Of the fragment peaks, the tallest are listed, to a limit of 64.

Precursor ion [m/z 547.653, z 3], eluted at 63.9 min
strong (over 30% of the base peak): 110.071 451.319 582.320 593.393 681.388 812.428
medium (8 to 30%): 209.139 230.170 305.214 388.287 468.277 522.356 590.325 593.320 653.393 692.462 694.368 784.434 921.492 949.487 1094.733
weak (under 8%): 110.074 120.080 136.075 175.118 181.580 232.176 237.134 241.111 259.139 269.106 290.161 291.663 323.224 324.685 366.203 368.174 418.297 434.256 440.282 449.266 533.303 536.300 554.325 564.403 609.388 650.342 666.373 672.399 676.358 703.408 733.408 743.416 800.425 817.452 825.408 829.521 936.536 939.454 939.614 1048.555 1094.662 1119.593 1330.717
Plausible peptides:
1. [+304.2071]-YNVMHVAAK[+304.2071] (99%)
Mods: a TMTpro tag on the N-terminus and a TMTpro tag on K9; Bond coverage: 8 of 8; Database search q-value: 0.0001; Neutral mass: 1639.937 Da; Stretches of unproven order: none
Interpreted peaks:
110.07 Imm-H
136.08 Imm-Y
209.14 int HV-28
237.13 int HV
241.11 int MH-28
269.11 int MH
305.21 whole tag
368.17 int VMH
440.28 a(1)
451.32 y(1)
468.28 b(1)
522.36 y(2)
554.33 a(2)
582.32 b(2)
593.39 y(3)
653.39 a(3)
681.39 b(3)
692.46 y(4)
784.43 a(4)
812.43 b(4)
829.52 y(5)
921.49 a(5)
949.49 b(5)
1048.56 b(6)
1119.59 b(7)

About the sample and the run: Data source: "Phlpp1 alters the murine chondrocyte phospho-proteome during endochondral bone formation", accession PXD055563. Sample origin: Mus musculus. Cell lysis in SDS/TEAB, S-trap trypsin digestion, TMTpro labelling, basic pH fractionation into 12 concatenated fractions; part analysed as total proteome, rest Fe-NTA phosphopeptide enriched; nanoLC C18 120 min gradient, Orbitrap Eclipse DDA. Recorded for this sample: material: chondrocytes; extract: total protein (unenriched); fraction: 04. The proteins underwent trypsin digestion.